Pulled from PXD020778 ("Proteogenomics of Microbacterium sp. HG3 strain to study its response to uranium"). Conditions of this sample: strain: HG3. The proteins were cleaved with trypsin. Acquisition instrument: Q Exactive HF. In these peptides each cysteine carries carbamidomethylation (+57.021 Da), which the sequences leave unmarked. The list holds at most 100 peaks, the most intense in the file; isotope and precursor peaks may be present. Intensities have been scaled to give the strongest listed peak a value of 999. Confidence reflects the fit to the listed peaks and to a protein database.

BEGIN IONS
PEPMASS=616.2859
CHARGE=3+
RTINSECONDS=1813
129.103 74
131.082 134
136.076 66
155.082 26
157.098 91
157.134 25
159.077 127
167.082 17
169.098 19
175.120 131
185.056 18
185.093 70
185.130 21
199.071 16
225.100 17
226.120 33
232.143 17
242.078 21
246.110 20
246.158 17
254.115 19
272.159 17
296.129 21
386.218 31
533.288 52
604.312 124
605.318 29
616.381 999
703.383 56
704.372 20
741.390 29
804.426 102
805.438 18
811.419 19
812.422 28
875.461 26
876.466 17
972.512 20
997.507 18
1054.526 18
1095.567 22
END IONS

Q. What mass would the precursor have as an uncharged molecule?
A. It is 1845.836 Da, since (m/z − 1.00728) × 3 gives that value.

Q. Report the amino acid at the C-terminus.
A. R, arginine.

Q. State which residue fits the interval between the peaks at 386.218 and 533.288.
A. The gap equals 147.070 and corresponds to phenylalanine (F), which has a residue mass of 147.068.

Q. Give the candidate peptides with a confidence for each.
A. {"SASPSEYAGANAHAFGPGR": 0.99}

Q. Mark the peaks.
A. 131.082 (a2+); 136.076 (Imm-Y); 155.082 (int(GP)); 157.098 (int(SP-CO)); 159.077 (b2+); 167.082 (int(SP-H2O)); 175.120 (y1+); 185.093 (int(SP)); 232.143 (y2+); 246.110 (b3+); 386.218 (y4+); 533.288 (y5+); 604.312 (y6+); 605.318 (y6+ 13C); 741.390 (y7+); 812.422 (y8+); 997.507 (y10+); 1054.526 (y11+)

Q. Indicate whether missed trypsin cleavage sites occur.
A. No missed cleavages.

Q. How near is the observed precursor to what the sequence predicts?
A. Theoretical m/z 616.2871; mass error -1.9 ppm.

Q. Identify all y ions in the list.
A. y1, y2, y4, y5, y6, y7, y8, y10 and y11.

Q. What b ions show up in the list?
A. b2 and b3.